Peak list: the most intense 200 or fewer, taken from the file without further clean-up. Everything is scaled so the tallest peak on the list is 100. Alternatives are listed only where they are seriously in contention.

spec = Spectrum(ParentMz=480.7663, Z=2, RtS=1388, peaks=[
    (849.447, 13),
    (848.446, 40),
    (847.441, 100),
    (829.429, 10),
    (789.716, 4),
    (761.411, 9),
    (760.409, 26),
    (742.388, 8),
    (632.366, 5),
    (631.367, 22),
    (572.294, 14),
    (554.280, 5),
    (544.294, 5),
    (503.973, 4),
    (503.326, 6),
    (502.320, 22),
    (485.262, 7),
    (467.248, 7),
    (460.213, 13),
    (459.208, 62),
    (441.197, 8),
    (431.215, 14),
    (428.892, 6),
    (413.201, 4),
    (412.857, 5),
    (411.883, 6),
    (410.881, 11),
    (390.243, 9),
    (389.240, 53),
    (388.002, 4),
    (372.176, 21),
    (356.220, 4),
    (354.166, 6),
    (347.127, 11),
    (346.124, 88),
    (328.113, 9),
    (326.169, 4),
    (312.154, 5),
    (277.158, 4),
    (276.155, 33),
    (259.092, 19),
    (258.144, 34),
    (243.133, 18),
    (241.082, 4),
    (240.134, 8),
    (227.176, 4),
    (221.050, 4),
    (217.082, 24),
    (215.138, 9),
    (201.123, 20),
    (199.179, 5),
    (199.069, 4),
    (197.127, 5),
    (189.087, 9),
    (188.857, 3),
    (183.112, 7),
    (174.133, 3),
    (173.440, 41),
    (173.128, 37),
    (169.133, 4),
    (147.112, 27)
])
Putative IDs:
1. ISEEIIEK: very strong
Theoretical neutral mass: 959.5175 Da
Error: +0.5 ppm
Matched intensity: 88%
Cleavages seen: 7 of 7
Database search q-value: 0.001
From protein: Transcription antiterminator, PTS operon regulator (CD630_30310, Q184L9)
Location: 72-79
Protein's organism: Clostridioides difficile
Stretches of unproven order: none
Assigned peaks: y1 147.112, y2 276.155, y3 389.240, y4 502.320, y5 631.367, y6 760.409, y7 847.441, b2 201.123, b4 459.208, b5 572.294, y2-H2O 258.144, y6-H2O 742.388, y7-H2O 829.429, b2-H2O 183.112, b3-H2O 312.154, b4-H2O 441.197, b5-H2O 554.280, a2 173.128, a4 431.215, a5 544.294, internal-SE-CO 189.087, internal-SE-H2O 199.069, internal-II-CO 199.179, internal-EI-CO 215.138, internal-SE 217.082, internal-II 227.176, internal-EE-H2O 241.082, internal-EI 243.133, internal-EE 259.092, internal-SEE-H2O 328.113, internal-SEE 346.124, internal-EEI-H2O 354.166, internal-EII 356.220, internal-EEI 372.176, internal-EEII 485.262, a2 isotope 174.133, y2 isotope 277.158, internal-SEE isotope 347.127, y3 isotope 390.243, b4 isotope 460.213, y4 isotope 503.326, y5 isotope 632.366, y6 isotope 761.411, y7 isotope 848.446, y7 2nd isotope 849.447

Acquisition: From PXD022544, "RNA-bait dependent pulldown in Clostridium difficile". Sample origin: Clostridioides difficile 630. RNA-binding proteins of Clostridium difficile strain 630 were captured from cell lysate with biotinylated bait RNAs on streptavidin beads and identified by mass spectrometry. Cleavage enzyme: trypsin. For these measurements the instrument was Orbitrap Fusion and fragmentation was done by HCD.